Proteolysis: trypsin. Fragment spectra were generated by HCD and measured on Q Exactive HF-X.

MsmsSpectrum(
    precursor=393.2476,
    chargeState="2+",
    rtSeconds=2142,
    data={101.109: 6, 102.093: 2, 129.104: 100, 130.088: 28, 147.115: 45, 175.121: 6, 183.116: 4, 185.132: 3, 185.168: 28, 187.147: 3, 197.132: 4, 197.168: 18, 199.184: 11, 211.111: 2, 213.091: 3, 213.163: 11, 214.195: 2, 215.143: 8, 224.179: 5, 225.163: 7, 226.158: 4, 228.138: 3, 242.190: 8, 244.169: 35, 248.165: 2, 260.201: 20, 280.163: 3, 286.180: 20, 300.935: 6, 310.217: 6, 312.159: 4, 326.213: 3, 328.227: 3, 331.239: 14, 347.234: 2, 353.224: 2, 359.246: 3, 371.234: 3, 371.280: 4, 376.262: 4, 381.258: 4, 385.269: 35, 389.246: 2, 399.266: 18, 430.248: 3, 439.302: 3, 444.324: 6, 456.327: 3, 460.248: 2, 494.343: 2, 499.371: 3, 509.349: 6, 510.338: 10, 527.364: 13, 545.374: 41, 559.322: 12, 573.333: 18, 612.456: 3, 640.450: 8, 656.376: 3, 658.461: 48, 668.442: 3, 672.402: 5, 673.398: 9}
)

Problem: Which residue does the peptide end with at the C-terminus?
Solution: Lysine (K)

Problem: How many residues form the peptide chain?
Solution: Residues: 7.

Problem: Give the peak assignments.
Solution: 147.115 is y1, 244.169 is y2, 460.248 is y4, 573.333 is y5, 672.402 is y6, 213.163 is b2, 129.104 is y1-H2O, 130.088 is y1-NH3, 226.158 is y2-H2O, 185.168 is a2, 101.109 is K immonium

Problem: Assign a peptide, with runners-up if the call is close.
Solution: LVLTDPK (0.95)

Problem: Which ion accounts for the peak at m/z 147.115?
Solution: The peak at m/z 147.115 is y1: the last residue (K), charge 1+.

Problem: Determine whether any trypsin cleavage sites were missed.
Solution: Missed sites: 0.